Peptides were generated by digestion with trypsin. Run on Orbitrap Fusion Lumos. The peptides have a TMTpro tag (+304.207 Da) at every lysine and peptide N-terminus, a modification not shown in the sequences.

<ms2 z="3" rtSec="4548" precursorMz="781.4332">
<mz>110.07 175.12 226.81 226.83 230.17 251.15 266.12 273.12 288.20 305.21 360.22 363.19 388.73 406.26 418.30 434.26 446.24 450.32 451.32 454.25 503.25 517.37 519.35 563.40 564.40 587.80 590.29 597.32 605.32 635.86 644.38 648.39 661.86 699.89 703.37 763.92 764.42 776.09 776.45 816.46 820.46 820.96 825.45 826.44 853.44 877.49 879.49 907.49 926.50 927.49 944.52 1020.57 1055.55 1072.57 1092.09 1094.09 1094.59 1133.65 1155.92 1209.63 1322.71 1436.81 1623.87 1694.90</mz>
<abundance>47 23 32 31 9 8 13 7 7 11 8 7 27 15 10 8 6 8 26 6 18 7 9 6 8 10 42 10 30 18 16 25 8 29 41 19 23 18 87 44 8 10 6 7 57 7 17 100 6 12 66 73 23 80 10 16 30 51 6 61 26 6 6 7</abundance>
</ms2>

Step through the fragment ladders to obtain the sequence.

Converting the precursor at m/z 781.4332 (3+) to neutral mass gives 2341.278 Da.

y series, read from the C-terminus, starting from water plus a proton (19.018):
y1 175.12: +156.10 = R
y? 446.24: +271.12 = a gap (could be D + R, in either order)
y? 503.25: +57.01 = G
y? 590.29: +87.04 = S
y? 703.37: +113.08 = L/I
y? 816.46: +113.09 = L/I
y? 944.52: +128.06 = Q
y? 1072.57: +128.05 = Q
y? 1209.63: +137.06 = H
y? 1322.71: +113.08 = L/I
y? 1623.87: +301.16 = an unresolved gap
y? 1694.90: +71.03 = A
MH+ - last y ion: 647.39 = an unresolved gap

b ladder, starting at 1.007 for a proton, read from the N-terminus:
b1 406.26: +405.25 = T with the terminal +304.21
b2 519.35: +113.09 = L/I
b3 648.39: +129.04 = E
b? 776.45: +128.06 = a gap (could be Q, or A + G, in either order)
b? 907.49: +131.04 = M
b? 1020.57: +113.08 = L/I
b? 1133.65: +113.08 = L/I

Given the precursor mass, the b ion at 776.45 and the y ion at 1623.87 break bonds that are 57.03 apart: G

Combined: TLEAGMLLHQQLLSG(271.12 Da)R. These steps give only the mass of each gap. Leu and Ile weigh the same, so both are written L.

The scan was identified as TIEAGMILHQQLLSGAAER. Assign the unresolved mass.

271.12 = AAE (calculated 271.117)
The peptide's calculated mass is 2341.275 Da.

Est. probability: 99%
Peak annotations: 110.07: imm(H); 175.12: y1; 251.15: int. LH; 266.12: int. HQ; 305.21: tag ion; 406.26: b1; 446.24: y4; 503.25: y5; 519.35: b2; 590.29: y6; 605.32: y11++; 635.86: b9++; 648.39: b3; 661.86: y12++; 699.89: b10++; 703.37: y7; 763.92: b11++; 764.42: b11++ isotope; 776.45: b5; 816.46: y8; 820.46: b12++; 820.96: b12++ isotope; 879.49: a6; 907.49: b6; 926.50: y9-H2O; 927.49: y9-NH3; 944.52: y9; 1020.57: b7; 1055.55: y10-NH3; 1072.57: y10; 1133.65: b8; 1209.63: y11; 1322.71: y12; 1623.87: y15; 1694.90: y16